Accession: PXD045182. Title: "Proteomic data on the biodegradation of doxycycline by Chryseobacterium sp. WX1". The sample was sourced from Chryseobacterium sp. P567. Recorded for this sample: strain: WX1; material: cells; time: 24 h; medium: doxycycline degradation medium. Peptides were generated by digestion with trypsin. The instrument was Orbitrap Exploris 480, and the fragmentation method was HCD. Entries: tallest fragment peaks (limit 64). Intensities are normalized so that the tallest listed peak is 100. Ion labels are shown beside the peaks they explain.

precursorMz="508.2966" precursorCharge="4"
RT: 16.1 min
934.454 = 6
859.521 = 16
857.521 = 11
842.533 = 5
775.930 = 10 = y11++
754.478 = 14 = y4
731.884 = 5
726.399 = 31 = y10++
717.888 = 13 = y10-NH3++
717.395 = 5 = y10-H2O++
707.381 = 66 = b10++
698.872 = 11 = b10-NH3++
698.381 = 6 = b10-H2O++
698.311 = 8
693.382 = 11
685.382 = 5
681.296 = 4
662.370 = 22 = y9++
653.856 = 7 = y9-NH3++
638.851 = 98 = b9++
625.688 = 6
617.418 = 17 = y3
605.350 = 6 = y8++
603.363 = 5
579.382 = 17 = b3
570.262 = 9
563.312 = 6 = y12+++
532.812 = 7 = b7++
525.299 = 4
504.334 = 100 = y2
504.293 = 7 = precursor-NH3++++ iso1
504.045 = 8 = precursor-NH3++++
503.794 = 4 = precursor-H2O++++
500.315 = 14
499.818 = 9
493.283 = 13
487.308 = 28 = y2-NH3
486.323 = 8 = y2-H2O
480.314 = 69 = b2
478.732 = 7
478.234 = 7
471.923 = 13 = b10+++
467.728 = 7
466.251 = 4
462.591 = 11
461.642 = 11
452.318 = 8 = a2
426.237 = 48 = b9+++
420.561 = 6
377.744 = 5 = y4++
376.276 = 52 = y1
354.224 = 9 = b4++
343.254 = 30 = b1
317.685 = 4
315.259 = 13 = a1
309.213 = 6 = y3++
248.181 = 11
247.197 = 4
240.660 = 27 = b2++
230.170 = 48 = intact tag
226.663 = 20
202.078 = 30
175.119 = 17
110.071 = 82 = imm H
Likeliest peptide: [TMT6plex]-IHVQNSRPDHIQK[TMT6plex] (0.99)
Formula: C83[13C]8H150N26[15N]2O24
Monoisotopic mass: 2029.1587 Da
Mass error: -0.7 ppm
Measured neutral mass: 2029.157 Da
Specificity: one end was not made by the enzyme